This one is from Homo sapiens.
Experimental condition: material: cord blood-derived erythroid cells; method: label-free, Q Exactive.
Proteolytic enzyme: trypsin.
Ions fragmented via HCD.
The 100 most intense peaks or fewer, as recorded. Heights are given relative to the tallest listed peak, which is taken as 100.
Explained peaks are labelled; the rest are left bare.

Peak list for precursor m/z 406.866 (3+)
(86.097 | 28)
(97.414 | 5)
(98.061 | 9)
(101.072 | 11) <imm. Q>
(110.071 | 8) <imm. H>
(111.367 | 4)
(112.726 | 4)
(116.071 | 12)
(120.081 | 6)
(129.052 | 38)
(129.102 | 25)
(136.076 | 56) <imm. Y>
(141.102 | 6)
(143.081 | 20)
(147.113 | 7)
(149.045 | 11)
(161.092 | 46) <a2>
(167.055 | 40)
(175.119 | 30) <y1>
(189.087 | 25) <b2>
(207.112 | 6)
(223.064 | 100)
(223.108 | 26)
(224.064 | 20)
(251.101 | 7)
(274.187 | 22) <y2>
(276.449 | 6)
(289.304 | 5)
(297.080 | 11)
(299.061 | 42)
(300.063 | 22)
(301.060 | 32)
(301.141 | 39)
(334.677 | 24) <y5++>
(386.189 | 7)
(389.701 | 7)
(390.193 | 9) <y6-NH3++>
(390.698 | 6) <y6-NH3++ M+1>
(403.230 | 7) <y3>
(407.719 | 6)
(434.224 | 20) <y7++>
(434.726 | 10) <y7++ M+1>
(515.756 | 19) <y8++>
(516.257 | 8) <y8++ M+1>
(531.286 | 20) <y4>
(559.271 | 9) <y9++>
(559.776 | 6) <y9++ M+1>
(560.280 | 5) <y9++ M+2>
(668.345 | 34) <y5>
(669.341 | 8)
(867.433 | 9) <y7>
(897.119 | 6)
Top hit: TSYAQHQQ[Deamidated]VR
Probability: 95%
Could also be: none
PTMs: deamidation on Q8
Calculated monoisotopic mass: 1217.5789 Da
Intensity explained: 41%
Protein match: Small ribosomal subunit protein eS1 (RPS3A, P61247)
Position in protein: 153-162
Observed mass: 1217.576 Da
Order not fixed by the main ion series: A4-Q5